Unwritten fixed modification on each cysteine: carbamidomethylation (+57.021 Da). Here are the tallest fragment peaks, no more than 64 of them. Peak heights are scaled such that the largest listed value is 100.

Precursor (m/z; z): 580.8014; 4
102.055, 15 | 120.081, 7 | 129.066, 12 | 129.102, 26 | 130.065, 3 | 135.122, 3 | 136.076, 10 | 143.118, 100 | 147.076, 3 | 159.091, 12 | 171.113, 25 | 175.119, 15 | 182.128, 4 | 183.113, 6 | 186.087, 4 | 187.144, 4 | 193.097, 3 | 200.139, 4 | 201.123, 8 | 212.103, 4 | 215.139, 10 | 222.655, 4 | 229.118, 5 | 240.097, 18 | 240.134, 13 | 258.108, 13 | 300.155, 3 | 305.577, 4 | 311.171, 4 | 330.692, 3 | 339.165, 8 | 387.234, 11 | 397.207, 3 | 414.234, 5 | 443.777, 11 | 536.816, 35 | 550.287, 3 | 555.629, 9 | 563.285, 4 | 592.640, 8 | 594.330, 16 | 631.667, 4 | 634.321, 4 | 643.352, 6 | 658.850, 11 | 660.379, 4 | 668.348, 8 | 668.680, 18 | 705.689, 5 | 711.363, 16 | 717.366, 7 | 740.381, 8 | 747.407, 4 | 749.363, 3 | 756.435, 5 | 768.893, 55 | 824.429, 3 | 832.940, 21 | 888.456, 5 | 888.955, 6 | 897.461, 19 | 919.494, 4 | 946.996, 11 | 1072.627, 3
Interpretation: GLEQVEKGYEDWLLSEIRR (secure)
Chemical formula: C103H162N28O33
Matched intensity: 71%
Protein: Alpha-actinin-3 (Actn3, O88990)
Position in protein: 383-401
Precursor neutral mass: 2319.176 Da
Order not shown by the fragments: G1-L2, S15-E16, I17-R18
Peak identities: 175.119 (y1), 222.655 (y3^2+), 660.379 (y5), 330.692 (y5^2+), 387.234 (y6^2+), 443.777 (y7^2+), 1072.627 (y8), 536.816 (y8^2+), 594.330 (y9^2+), 658.850 (y10^2+), 740.381 (y11^2+), 768.893 (y12^2+), 832.940 (y13^2+), 555.629 (y13^3+), 897.461 (y14^2+), 946.996 (y15^2+), 631.667 (y15^3+), 717.366 (y17^3+), 171.113 (b2), 300.155 (b3), 643.352 (y5-17), 756.435 (y6-17), 888.456 (y14-18^2+), 888.955 (y14-17^2+), 143.118 (a2), 183.113 (int. LS-18), 201.123 (int. LS), 229.118 (int. VE), 240.097 (int. EQ-18), 258.108 (int. EQ), 414.234 (int. VEKG), 102.055 (imm(E)), 136.076 (imm(Y)), 159.091 (imm(W))

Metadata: Sample origin: Mus musculus. Sample details: treatment: pulsed SILAC heavy lysine diet. Cleavage enzyme: trypsin. Which fragmentation method? HCD.